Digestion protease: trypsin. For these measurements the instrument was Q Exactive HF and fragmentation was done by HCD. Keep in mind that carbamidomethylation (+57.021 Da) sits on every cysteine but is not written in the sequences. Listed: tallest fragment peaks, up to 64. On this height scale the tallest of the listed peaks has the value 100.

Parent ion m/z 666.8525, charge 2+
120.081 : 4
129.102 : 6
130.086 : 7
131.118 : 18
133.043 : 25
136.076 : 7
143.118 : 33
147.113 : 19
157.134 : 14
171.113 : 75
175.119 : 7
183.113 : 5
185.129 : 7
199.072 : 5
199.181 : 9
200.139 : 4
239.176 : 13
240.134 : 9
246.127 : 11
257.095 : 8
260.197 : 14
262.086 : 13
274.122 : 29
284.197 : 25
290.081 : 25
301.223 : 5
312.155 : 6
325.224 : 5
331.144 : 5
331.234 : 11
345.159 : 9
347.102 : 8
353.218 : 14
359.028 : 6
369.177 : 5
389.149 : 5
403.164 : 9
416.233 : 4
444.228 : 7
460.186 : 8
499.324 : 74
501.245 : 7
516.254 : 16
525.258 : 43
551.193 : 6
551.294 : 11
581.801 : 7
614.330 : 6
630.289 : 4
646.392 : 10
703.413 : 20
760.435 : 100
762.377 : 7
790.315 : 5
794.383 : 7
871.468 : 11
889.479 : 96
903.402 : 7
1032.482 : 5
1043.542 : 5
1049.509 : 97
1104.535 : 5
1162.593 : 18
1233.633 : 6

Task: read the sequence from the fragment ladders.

The precursor sits at m/z 666.8525 with charge 2+, so the neutral mass is 1331.690 Da.

y series, reading in from the C-terminus, initial value water plus a proton (19.018):
y1 147.113: +128.095 = K
y2 260.197: +113.084 = L/I
y3 331.234: +71.037 = A
y5 499.324: +168.090 = a gap that may be A + P (this step gives no order)
y6 646.392: +147.068 = F
y7 703.413: +57.021 = G
y8 760.435: +57.022 = G
y9 889.479: +129.044 = E
y10 1049.509: +160.030 = C(+57.02)
y11 1162.593: +113.084 = L/I
y12 1233.633: +71.040 = A
From the final y ion to the full peptide (MH+): 99.06 = V

b ladder, read from the N-terminal end, beginning with a proton (1.007):
b2 171.113: +170.106 = a gap that may be A + V, or G + L/I (this step gives no order)
b3 284.197: +113.084 = L/I
b4 444.228: +160.031 = C(+57.02)
b ion 630.289: +186.061 = a gap that may be W, or A + D, or E + G (this step gives no order)

From these steps alone: VALCEGGF[168.090 Da]ALK. I and L are not distinguished.

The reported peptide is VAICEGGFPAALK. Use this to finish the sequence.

Gap 168.090 -> PA (168.090)
The peptide's calculated mass is 1331.691 Da.

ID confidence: 99%
Annotation: 120.081 (F immonium), 129.102 (y1-H2O), 130.086 (y1-NH3), 133.043 (C(cam) immonium), 143.118 (a2), 147.113 (y1), 157.134 (internal-AI-CO), 171.113 (b2), 185.129 (internal-AI), 240.134 (internal-PAA), 246.127 (internal-IC-CO), 260.197 (y2), 262.086 (internal-CE-CO), 274.122 (internal-IC), 284.197 (b3), 290.081 (internal-CE), 331.234 (y3), 345.159 (internal-AIC), 347.102 (internal-CEG), 353.218 (internal-PAAL), 403.164 (internal-ICE), 416.233 (a4), 444.228 (b4), 460.186 (internal-ICEG), 499.324 (y5), 516.254 (y10-H2O^2), 525.258 (y10^2), 581.801 (y11^2), 630.289 (b6), 646.392 (y6), 703.413 (y7), 760.435 (y8), 871.468 (y9-H2O), 889.479 (y9), 1032.482 (y10-NH3), 1049.509 (y10), 1162.593 (y11), 1233.633 (y12)